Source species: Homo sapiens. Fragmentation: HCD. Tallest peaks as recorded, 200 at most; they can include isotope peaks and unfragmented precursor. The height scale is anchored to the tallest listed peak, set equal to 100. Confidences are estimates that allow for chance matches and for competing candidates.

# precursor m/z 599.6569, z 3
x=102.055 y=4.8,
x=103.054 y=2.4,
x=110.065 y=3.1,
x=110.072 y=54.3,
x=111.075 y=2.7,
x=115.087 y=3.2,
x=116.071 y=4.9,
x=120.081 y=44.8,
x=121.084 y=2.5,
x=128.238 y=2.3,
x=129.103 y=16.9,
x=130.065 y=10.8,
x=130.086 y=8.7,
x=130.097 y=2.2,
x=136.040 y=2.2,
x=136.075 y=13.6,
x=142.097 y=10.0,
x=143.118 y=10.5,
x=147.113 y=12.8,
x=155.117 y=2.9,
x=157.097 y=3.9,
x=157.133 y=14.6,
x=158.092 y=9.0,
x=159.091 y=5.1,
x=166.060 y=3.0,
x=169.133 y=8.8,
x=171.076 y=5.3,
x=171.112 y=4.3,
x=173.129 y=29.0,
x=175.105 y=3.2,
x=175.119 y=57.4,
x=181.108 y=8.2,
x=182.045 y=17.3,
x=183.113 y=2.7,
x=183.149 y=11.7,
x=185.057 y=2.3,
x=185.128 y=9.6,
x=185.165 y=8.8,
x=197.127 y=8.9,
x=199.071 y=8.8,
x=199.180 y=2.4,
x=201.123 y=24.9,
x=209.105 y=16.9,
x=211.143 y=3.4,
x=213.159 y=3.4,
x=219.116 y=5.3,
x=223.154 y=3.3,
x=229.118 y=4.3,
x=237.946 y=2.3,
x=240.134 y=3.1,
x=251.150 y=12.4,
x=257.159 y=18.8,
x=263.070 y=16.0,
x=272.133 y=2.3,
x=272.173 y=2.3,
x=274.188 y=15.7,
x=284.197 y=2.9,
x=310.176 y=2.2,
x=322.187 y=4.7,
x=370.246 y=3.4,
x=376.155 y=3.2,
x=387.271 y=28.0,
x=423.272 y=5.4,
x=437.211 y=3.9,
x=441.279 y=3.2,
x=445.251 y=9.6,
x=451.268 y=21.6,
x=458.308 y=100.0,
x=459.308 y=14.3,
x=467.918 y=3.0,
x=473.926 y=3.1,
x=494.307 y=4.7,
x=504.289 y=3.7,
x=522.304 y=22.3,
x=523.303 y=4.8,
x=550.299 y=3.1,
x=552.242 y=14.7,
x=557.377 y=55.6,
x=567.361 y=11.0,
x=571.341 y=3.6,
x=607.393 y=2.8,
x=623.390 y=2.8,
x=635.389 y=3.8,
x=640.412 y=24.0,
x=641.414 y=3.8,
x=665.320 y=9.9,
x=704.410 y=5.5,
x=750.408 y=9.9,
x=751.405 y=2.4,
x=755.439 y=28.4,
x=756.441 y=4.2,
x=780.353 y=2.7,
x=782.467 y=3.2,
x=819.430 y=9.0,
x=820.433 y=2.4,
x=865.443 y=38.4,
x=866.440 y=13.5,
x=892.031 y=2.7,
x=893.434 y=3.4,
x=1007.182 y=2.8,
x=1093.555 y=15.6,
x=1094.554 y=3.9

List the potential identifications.
SLIHALDDLDM(ox)VAIVR (confident)

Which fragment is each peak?
110.07: imm(H) | 111.08: imm(H) iso1 | 143.12: int VA-CO | 157.13: int AL-CO | 158.09: y1-NH3 | 171.11: int VA | 173.13: a2 | 175.12: y1 | 181.11: int HA-CO | 183.11: b2-H2O | 185.13: int AL | 185.17: int IV-CO | 201.12: b2 | 209.11: int HA | 213.16: int IV | 223.15: int IH-CO | 229.12: int LD | 251.15: int IH | 257.16: y2-NH3 | 263.07: int DM(ox) | 274.19: y2 | 284.20: int VAI | 322.19: int IHA | 370.25: y3-NH3 | 376.16: int LDM(ox) | 387.27: y3 | 423.27: a4 | 437.21: int HALD | 441.28: y4-NH3 | 451.27: b4 | 458.31: y4 | 459.31: y4 iso1 | 494.31: a5 | 504.29: b5-H2O | 522.30: b5 | 523.30: b5 iso1 | 557.38: y5 | 607.39: a6 | 635.39: b6 | 640.41: y6-CH4SO | 641.41: y6-CH4SO iso1 | 704.41: y6 | 750.41: b7 | 751.41: b7 iso1 | 755.44: y7-CH4SO | 756.44: y7-CH4SO iso1 | 819.43: y7 | 820.43: y7 iso1 | 865.44: b8 | 866.44: b8 iso1 | 1093.56: b10 | 1094.55: b10 iso1

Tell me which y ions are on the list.
y1, y2, y3, y4, y5, y6 and y7.

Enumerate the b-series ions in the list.
b2, b4, b5, b6, b7, b8 and b10.